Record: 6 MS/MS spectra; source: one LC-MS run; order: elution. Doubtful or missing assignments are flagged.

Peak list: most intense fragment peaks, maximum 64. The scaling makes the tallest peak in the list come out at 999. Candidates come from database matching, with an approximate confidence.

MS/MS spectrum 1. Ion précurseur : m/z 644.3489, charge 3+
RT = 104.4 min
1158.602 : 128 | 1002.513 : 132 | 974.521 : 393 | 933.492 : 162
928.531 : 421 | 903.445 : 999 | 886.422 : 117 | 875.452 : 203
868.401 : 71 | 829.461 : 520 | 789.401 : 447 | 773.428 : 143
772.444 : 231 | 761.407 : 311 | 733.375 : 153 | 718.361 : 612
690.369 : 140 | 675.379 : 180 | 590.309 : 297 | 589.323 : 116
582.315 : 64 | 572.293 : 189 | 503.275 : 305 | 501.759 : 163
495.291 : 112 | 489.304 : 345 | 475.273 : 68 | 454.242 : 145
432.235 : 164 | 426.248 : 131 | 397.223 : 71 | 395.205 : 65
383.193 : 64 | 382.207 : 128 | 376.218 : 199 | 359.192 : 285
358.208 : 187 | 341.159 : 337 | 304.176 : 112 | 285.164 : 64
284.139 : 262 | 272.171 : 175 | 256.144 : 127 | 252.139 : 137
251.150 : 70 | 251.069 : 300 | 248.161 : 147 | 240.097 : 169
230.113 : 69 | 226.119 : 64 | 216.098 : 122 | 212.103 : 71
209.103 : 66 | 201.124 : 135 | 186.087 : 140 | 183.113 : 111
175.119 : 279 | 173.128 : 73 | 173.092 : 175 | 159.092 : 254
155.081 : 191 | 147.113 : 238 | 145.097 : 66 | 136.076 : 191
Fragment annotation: y1 = 147.113, internal GP = 155.081, W immonium = 159.092, internal AN = 186.087, internal QT-H2O = 212.103, internal SQ = 216.098, internal QT = 230.113, y2 = 248.161, b4++ = 252.139, internal PW-CO = 256.144, internal PW = 284.139, b2 = 285.164, internal GPW = 341.159, y3-H2O = 358.208, y3-NH3 = 359.192, y3 = 376.218, b7++ = 395.205, internal PWI = 397.223, b3 = 432.235, internal GPWI = 454.242, y4 = 489.304, b9++ = 501.759, b4 = 503.275, b5-H2O = 572.293, b5 = 590.309, y5 = 675.379, a6 = 690.369, b6 = 718.361, a7 = 761.407, y6 = 772.444, b7 = 789.401, y7 = 829.461, a8 = 875.452, b8-NH3 = 886.422, b8 = 903.445, y8 = 928.531, a9 = 974.521, b9 = 1002.513, b11 = 1158.602
Proposed sequence: RQFASQANVVGPWIQTK via the M+1 peak 90%
Molecular formula: C87H136N26O24; Explained intensity: 75%; Backbone bonds with an ion: 15 of 16; Taxon: Homo sapiens

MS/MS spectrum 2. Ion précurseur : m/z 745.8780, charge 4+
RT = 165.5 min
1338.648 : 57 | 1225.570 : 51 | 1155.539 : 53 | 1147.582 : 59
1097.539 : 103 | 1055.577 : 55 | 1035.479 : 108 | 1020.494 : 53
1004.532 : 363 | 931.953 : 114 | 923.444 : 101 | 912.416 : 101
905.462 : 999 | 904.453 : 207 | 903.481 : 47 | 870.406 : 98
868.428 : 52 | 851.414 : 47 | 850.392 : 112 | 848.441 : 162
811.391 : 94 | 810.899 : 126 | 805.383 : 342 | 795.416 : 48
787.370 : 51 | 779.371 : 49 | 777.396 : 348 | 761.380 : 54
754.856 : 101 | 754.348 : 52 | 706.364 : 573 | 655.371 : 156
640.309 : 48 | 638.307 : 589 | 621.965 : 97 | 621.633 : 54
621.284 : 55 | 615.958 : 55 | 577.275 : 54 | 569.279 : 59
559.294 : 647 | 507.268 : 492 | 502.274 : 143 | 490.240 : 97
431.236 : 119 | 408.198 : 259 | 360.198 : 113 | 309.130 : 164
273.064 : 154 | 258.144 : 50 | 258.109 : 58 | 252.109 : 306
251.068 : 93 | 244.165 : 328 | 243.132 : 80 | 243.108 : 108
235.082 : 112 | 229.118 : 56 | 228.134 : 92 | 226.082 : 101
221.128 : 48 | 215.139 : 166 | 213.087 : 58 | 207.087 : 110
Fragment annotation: internal PD = 213.087, internal TL = 215.139, internal LN = 228.134, b2-NH3 = 235.082, internal NQ = 243.108, b2 = 252.109, internal KE = 258.144, b3 = 309.130, y3 = 360.198, b4 = 408.198, y4 = 431.236, b5-NH3 = 490.240, y5 = 502.274, b5 = 507.268, y6 = 559.294, b6-NH3 = 621.284, b17+++ = 621.633, b17+++ iso1 = 621.965, b6 = 638.307, y7 = 706.364, b14++ = 754.348, b14++ iso1 = 754.856, y8 = 777.396, b15++ = 810.899, y9 = 848.441, b8 = 850.392, y10 = 905.462, b17-NH3++ = 923.444, b17++ = 931.953, y11 = 1004.532, b10 = 1035.479
Proposed sequence: NHGVVMPDANKENTLNQLVGAAFGAAGQR via the M+1 peak 90%
Molecular formula: C126H203N41O41S; Explained intensity: 69%; Backbone bonds with an ion: 19 of 28; Taxon: Homo sapiens

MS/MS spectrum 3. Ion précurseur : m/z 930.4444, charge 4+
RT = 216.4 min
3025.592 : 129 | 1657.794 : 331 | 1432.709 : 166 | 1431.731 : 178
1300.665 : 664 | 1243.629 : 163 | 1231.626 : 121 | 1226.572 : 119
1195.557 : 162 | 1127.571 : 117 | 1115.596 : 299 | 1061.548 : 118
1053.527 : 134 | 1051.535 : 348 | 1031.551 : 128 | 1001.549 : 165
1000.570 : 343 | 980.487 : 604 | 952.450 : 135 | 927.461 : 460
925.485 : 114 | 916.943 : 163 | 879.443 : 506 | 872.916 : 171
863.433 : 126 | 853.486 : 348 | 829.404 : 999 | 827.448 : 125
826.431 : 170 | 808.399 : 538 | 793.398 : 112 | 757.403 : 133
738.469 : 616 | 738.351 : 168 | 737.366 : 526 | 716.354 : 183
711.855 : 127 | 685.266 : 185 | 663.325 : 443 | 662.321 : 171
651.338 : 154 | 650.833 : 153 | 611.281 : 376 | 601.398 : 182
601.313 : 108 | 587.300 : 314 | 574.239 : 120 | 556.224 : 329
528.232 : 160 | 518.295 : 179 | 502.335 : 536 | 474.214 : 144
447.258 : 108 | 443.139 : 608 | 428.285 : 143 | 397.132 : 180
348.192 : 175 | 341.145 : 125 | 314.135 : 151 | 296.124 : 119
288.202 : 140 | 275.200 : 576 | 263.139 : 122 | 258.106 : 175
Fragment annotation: internal EQ = 258.106, y2 = 288.202, internal SPE-H2O = 296.124, internal SPE = 314.135, b4-H2O = 443.139, y4 = 502.335, b5-H2O = 556.224, b5 = 574.239, y5 = 601.398, y11++ = 650.833, y11++ iso1 = 651.338, b6-H2O = 685.266, y12++ = 716.354, y6 = 738.469, y14++ = 829.404, y7 = 853.486, y23+++ = 863.433, y15++ = 872.916, y8 = 1000.570, y9 = 1115.596, y10 = 1243.629, y11 = 1300.665, y12 = 1431.731, y14 = 1657.794
Proposed sequence: ETDDLEQWISEKELVASSPEMGQDFDHVTLLR via the M+1 peak 80%; else ETDDLEQ[Deamidated]WISEKELVASSPEMGQDFDHVTLLR 10%
Either deamidation, or the instrument picked a heavier isotope.
Taxon: Homo sapiens

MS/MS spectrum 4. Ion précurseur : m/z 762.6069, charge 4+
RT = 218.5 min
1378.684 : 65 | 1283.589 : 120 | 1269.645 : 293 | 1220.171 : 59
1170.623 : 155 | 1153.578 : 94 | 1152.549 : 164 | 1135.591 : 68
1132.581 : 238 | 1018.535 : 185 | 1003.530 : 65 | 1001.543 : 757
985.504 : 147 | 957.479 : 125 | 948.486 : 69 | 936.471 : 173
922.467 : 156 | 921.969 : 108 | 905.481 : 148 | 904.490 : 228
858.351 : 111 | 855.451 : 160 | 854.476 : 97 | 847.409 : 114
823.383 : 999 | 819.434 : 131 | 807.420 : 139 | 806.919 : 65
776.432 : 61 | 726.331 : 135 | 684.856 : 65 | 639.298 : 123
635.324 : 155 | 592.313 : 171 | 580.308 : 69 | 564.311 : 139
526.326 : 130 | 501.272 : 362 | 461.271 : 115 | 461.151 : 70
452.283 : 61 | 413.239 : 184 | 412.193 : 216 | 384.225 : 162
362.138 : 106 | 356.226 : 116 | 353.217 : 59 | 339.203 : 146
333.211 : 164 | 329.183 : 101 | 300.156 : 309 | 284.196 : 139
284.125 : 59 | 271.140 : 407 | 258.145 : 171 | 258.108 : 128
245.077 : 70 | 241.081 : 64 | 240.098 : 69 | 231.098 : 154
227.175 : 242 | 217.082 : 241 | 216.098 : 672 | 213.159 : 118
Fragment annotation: b2 = 216.098, b3 = 329.183, y3 = 333.211, internal TEM = 362.138, internal SDEE = 461.151, y4 = 461.271, y5 = 592.313, y11++ = 635.324, y12++ = 684.856, y14++ = 806.919, y14++ iso1 = 807.420, y7 = 819.434, b8-H2O = 858.351, y16++ = 921.969, y16++ iso1 = 922.467, y17-H2O++ = 948.486, y17++ = 957.479, y9 = 1018.535, y10 = 1132.581, y11 = 1269.645
Proposed sequence: TNISDEESEQATEMLVHNAQNLMQSVK via the M+1 peak 85%; else TNISDEESEQ[Deamidated]ATEMLVHNAQNLMQSVK 5%
Either deamidation, or the instrument picked a heavier isotope.
Molecular formula: C124H204N36O49S2; Explained intensity: 29%; Backbone bonds with an ion: 13 of 26; Taxon: Homo sapiens

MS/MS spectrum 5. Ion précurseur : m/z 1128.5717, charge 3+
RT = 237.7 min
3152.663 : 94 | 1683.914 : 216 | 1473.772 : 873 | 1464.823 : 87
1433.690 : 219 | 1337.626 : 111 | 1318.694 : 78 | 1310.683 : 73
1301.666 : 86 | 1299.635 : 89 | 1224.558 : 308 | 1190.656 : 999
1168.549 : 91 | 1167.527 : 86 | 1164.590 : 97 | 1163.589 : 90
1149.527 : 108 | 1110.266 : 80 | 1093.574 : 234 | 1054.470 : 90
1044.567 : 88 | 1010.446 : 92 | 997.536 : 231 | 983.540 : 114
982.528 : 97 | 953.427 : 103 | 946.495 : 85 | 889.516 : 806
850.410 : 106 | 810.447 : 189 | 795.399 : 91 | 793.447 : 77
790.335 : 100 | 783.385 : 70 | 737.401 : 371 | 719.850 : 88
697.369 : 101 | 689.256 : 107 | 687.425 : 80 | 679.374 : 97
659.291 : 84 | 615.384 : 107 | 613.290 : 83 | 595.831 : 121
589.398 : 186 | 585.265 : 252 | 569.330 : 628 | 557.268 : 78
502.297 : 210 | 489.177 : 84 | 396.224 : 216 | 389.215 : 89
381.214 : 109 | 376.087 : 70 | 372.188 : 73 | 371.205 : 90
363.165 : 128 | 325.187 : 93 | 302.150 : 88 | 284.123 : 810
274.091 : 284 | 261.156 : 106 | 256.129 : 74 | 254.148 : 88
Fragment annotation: internal PGE = 284.123, internal PGF = 302.150, internal PLN = 325.187, internal TNF = 363.165, y3 = 381.214, internal PLNA = 396.224, internal PGEPGF = 585.265, y11++ = 595.831, b6 = 659.291, y6 = 679.374, b13++ = 719.850, y14++ = 737.401, b7 = 790.335, b15++ = 850.410, y8 = 889.516, b9 = 1054.470, b10-H2O = 1149.527, b10 = 1167.527, y11 = 1190.656, b11 = 1224.558, y12-H2O = 1301.666, b12 = 1337.626, y14 = 1473.772, y16 = 1683.914
Proposed sequence: SQGEKEMYTLGITNFPIPGEPGFPLNAIYAK via the M+1 peak 85%; else anything else 15%
Molecular formula: C156H236N36O46S; Explained intensity: 56%; Backbone bonds with an ion: 13 of 30; Taxon: Homo sapiens

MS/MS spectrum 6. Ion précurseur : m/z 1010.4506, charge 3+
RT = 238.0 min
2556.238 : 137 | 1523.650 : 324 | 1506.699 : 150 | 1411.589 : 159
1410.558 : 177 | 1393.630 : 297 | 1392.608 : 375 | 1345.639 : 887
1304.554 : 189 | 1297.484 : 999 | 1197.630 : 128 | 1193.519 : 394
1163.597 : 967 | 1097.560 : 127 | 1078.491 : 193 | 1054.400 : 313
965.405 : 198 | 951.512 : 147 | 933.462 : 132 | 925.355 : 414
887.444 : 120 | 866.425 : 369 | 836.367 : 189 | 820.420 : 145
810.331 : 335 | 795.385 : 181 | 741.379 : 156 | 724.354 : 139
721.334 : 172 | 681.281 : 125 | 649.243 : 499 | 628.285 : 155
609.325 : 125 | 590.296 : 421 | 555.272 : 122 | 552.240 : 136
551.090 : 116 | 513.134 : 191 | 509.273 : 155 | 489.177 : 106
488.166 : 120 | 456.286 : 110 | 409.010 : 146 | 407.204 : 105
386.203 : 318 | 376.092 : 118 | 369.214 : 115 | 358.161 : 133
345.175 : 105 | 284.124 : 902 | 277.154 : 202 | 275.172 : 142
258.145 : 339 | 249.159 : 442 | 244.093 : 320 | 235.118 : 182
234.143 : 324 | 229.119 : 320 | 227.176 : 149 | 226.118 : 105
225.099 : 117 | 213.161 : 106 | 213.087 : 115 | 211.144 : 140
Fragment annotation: internal IL = 227.176, internal DL = 229.119, internal QD = 244.093, y2-NH3 = 258.145, y2 = 275.172, internal DLE = 358.161, y3-H2O = 386.203, internal DEQD = 488.166, b5 = 552.240, y4 = 590.296, b11++ = 649.243, b6 = 681.281, y5 = 721.334, b7 = 810.331, y6 = 836.367, y14++ = 866.425, b8 = 925.355, y7 = 965.405, b9 = 1054.400, y8 = 1078.491, y9 = 1193.519, b11 = 1297.484, y10-NH3 = 1304.554, y11 = 1392.608, b12 = 1410.558, b13 = 1523.650
Proposed sequence: ADLHDEEDEQDILLAQDLEDMWEQK via the M+1 peak 90%
Molecular formula: C128H194N32O51S; Explained intensity: 48%; Backbone bonds with an ion: 16 of 24; Taxon: Homo sapiens

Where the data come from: This sample is of Homo sapiens origin. Sample details: material: colon mucosa biopsy; clinical group: rheumatoid arthritis, gastrointestinal healthy; method: label-free LC-MS/MS, Q Exactive Plus, positive DDA. The sample was digested using trypsin. The peptide ions were fragmented by HCD.